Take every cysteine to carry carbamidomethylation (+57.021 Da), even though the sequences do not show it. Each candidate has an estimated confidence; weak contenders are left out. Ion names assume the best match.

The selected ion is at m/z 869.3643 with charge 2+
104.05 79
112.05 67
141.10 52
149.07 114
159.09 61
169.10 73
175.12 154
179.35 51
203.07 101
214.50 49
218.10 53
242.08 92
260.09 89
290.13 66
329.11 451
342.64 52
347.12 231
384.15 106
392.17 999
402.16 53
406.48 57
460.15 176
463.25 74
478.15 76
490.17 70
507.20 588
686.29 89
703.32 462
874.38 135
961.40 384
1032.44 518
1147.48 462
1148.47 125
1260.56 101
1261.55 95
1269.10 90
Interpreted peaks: imm M at 104.05 | y(1) at 175.12 | b(2) at 203.07 | b(3)-H2O at 242.08 | b(3) at 260.09 | b(4)-H2O at 329.11 | b(4) at 347.12 | y(3) at 392.17 | b(5)-H2O at 460.15 | b(5) at 478.15 | y(4)-NH3 at 490.17 | y(4) at 507.20 | y(6)-NH3 at 686.29 | y(6) at 703.32 | y(8) at 874.38 | y(9) at 961.40 | y(10) at 1032.44 | y(11) at 1147.48 | y(12) at 1260.56
Putative peptide: DSGSMIDASGNPVN[Deamidated]GCR
Conf.: 99%
Modifications: deamidation on N14
Explained intensity: 81%
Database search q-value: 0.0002
Order taken from the database: D1-S2, G10-N11, P12-V13, G15-C16

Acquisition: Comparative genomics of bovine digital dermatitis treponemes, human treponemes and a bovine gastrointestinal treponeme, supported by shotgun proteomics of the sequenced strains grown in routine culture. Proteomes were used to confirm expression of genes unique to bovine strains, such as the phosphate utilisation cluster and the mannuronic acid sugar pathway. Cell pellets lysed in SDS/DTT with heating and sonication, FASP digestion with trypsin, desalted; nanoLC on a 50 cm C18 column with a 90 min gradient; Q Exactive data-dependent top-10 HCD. The sample: organism: Treponema pedis; material: cell pellet. The protein sample was treated with trypsin for digestion. Acquired on Q Exactive.